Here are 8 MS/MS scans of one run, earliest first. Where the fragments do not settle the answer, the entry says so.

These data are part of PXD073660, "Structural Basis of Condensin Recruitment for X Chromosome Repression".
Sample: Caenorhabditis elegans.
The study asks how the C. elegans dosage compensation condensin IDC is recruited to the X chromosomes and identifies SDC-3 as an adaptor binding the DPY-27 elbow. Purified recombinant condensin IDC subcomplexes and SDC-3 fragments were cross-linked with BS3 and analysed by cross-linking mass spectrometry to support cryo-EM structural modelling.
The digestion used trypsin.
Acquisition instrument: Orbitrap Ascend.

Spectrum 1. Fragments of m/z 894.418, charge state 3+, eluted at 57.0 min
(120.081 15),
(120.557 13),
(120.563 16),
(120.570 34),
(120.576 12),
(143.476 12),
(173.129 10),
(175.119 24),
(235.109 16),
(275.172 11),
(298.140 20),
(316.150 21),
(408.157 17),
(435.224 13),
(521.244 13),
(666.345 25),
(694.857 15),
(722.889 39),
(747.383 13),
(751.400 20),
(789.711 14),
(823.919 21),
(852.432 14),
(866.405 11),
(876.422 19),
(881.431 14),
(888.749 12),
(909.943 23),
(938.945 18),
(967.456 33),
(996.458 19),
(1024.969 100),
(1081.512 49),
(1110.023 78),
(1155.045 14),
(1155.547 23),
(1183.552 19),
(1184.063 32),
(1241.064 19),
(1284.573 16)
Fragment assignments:
175.119  y1 +R
666.345  y11++
722.889  y12++ +L
823.919  y14++ +SD
881.431  y15++ +D
967.456  y16++ +D[+57.0215]
1024.969  y17++ +D
1081.512  y18++ +L
1110.023  y19++ +G
1183.552  y20++ +F
1241.064  y21++ +D
316.150  b3 +LSD
298.140  b3-H2O
173.129  a2
888.749  parent-NH3+++
120.081  F immonium
1184.063  y20++ isotope
Peptide candidates:
1. LSDFGLDD[+57.0215]DSDLPEFNRFPPATR	less likely
2. LSDFGLDDD[+57.0215]SDLPEFNRFPPATR	less likely
3. LSDFGLD[+57.0215]DDSDLPEFNRFPPATR	less likely
4. LSDFGLDDDSD[+57.0215]LPEFNRFPPATR	less likely

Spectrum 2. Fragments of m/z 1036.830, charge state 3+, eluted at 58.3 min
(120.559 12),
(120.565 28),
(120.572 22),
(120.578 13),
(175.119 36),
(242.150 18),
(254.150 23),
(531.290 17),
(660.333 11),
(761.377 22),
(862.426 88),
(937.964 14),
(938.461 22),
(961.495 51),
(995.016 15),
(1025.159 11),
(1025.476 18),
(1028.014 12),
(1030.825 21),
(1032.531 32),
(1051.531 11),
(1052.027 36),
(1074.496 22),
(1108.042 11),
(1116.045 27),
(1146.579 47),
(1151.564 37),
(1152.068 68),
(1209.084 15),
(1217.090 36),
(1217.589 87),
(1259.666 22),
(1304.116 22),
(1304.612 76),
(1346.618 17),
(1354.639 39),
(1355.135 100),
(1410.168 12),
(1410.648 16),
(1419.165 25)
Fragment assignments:
175.119  y1 +R
531.290  y4 +LQD
660.333  y5 +E
761.377  y6 +T
862.426  y7 +T
961.495  y8 +V
1032.531  y9 +A
1146.579  y10 +N
1259.666  y11 +L
937.964  y16++
1051.531  y18++ +NI
1116.045  y19++ +E
1151.564  y20++ +A
1217.090  y21++ +M
1355.135  y23++ +T[+27.9949]M[+15.9949]
1419.165  y24++ +Q
1074.496  b19++
1410.168  b25++
1346.618  y23-NH3++
1410.648  y24-NH3++
254.150  b3-H2O
1030.825  parent-H2O+++
242.150  int. LQ
938.461  y16++ isotope
1152.068  y20++ isotope
1217.589  y21++ isotope
Peptide candidates:
1. GTLQT[+27.9949]M[+15.9949]MAENIRDNTELNAVTTELQDR	highly likely
Calculated monoisotopic mass: 3107.4499 Da
Species: Caenorhabditis elegans

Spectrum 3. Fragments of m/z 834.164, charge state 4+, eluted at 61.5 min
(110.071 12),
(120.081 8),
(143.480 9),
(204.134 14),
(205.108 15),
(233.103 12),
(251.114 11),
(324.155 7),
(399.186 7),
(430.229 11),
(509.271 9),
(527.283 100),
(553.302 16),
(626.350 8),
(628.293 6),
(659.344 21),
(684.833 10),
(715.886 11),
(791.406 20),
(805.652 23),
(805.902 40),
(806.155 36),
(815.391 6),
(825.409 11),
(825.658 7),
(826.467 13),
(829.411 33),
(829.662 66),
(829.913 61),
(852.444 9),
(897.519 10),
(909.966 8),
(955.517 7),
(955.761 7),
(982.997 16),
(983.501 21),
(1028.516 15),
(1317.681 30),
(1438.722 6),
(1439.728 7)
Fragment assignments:
204.134  y2 +GK
430.229  y4 +PE
527.283  y5 +P
626.350  y6 +V
826.467  y8 +SL
553.302  y11++ +AHA
1317.681  y13 +PD
659.344  y13++
715.886  y14++ +L
852.444  y16++ +C[+57.0215]L
982.997  y18++ +FN
509.271  y5-H2O
829.662  parent-H2O++++
829.913  parent-NH3++++
324.155  int. PPE
110.071  H immonium
120.081  F immonium
983.501  y18++ isotope
Peptide candidates:
1. AHESVNK[+43.0058]DFGQIFNC[+57.0215]LLPDAHASLVPPEGK	less likely
2. [+43.0058]-AHESVNKDFGQIFNC[+57.0215]LLPDAHASLVPPEGK	less likely

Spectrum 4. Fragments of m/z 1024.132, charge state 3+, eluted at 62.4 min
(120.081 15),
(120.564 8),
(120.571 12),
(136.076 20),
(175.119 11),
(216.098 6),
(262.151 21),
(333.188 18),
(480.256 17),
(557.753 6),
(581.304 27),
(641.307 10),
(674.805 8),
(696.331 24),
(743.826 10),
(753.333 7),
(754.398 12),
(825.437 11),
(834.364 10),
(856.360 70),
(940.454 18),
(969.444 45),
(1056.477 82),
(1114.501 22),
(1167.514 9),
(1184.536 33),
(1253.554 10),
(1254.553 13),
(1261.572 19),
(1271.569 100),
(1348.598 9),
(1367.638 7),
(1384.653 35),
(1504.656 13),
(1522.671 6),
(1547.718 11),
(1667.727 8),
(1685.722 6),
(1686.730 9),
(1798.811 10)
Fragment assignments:
175.119  y1 +R
262.151  y2 +S
333.188  y3 +A
480.256  y4 +F
581.304  y5 +T
696.331  y6 +D
856.360  y7 +C[+57.0215]
969.444  y8 +L
1056.477  y9 +S
1184.536  y10 +Q
1271.569  y11 +S
1384.653  y12 +L
1547.718  y13 +Y
1167.514  y10-NH3
1253.554  y11-H2O
1367.638  y12-NH3
216.098  int. SQ
120.081  F immonium
136.076  Y immonium
1254.553  y11-H2O isotope
Peptide candidates:
1. [+28.0313]-MSTLHALADM[+15.9949]FSSSYLSQSLC[+57.0215]DTFASR	about even
2. [+28.0313]-M[+15.9949]STLHALADMFSSSYLSQSLC[+57.0215]DTFASR	less likely
Species: Caenorhabditis elegans

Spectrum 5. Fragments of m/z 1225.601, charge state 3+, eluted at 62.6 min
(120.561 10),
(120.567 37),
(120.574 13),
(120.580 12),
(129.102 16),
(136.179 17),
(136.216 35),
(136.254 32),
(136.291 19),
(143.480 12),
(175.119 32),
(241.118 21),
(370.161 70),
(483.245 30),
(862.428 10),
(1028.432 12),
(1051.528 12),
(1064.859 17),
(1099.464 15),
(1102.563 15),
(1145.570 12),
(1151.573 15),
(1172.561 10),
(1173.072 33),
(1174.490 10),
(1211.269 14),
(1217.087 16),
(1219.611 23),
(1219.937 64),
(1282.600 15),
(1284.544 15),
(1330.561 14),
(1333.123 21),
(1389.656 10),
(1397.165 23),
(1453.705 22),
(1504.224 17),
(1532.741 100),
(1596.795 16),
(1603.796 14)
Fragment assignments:
175.119  y1 +R
862.428  y7
1603.796  y14
1051.528  y18++
1151.573  y20++ +AE
1217.087  y21++ +M
1282.600  y22++ +M
1333.123  y23++ +T
1397.165  y24++ +Q
1453.705  y25++ +L
1504.224  y26++ +T
1532.741  y27++ +G
1596.795  y28++ +K
1145.570  y30+++ +EL
241.118  b2 +[+26.0157]-VD
370.161  b3 +E
483.245  b4 +L
1219.611  parent-H2O+++
1219.937  parent-NH3+++
Peptide candidates:
1. [+26.0157]-VDELKGTLQTMMAENIRDNTELNAVTTELQDR	about even

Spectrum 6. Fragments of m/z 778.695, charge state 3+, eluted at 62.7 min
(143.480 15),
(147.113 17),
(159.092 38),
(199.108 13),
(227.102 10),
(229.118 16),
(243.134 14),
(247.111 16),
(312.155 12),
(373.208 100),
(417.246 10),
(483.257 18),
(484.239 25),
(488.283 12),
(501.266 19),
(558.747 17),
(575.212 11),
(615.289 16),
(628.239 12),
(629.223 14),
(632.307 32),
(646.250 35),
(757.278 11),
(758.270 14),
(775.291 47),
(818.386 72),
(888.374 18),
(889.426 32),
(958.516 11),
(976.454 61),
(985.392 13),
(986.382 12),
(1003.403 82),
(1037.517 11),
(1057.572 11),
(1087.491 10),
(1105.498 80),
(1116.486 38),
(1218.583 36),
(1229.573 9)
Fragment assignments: none made
Peptide candidates: no reliable match

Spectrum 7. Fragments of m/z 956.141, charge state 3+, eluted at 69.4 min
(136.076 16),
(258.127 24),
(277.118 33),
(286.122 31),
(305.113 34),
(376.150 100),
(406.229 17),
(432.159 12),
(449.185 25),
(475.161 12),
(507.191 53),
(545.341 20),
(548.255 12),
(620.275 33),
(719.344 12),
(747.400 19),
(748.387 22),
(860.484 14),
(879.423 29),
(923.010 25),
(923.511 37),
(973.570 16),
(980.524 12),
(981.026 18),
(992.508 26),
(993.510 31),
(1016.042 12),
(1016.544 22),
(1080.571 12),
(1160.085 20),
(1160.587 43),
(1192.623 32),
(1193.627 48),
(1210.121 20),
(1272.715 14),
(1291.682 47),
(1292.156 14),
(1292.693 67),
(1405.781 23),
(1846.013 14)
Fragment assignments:
545.341  y4
747.400  y6 +SD
860.484  y7 +I
973.570  y8 +L
1272.715  y11 +AEV
923.010  y16++
980.524  y17++ +D
1016.042  y18++ +A
1160.085  y20++ +C[+57.0215]Q
286.122  b2 +[+26.0157]-QM
449.185  b3 +Y
548.255  b4 +V
432.159  b3-NH3
258.127  a2
475.161  int. C[+57.0215]QAD
136.076  Y immonium
923.511  y16++ isotope
981.026  y17++ isotope
1016.544  y18++ isotope
1160.587  y20++ isotope
Peptide candidates:
1. [+26.0157]-QMYVC[+57.0215]QADPINTFAEVLISDLREK	less likely

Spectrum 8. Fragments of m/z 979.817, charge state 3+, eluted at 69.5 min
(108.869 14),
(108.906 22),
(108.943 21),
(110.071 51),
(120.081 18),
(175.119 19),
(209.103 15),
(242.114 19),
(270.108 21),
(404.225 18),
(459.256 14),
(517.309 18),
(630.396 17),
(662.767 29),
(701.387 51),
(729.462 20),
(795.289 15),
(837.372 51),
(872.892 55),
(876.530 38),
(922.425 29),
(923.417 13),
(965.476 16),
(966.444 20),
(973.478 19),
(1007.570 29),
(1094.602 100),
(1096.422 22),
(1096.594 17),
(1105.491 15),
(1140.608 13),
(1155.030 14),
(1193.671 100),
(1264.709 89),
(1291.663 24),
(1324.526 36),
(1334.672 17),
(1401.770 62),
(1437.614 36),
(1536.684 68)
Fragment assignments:
175.119  y1 +R
404.225  y3 +TQ
517.309  y4 +L
630.396  y5 +I
729.462  y6 +V
876.530  y7 +F
1007.570  y8 +M
1094.602  y9 +S
1193.671  y10 +V
1264.709  y11 +A
1401.770  y12 +H
701.387  y12++
1140.608  y20++
1334.672  y24++
270.108  b2 +[+26.0157]-NE
795.289  b7
1096.422  b10 +SVD
1324.526  b12 +VE
662.767  b12++
1437.614  b13 +L
1536.684  b14 +V
837.372  b15++ +H
872.892  b16++ +A
922.425  b17++ +V
242.114  a2
209.103  int. HA
110.071  H immonium
120.081  F immonium
Peptide candidates:
1. [+26.0157]-NESGEDHSVDVELVHAVSMFVILTQR	less likely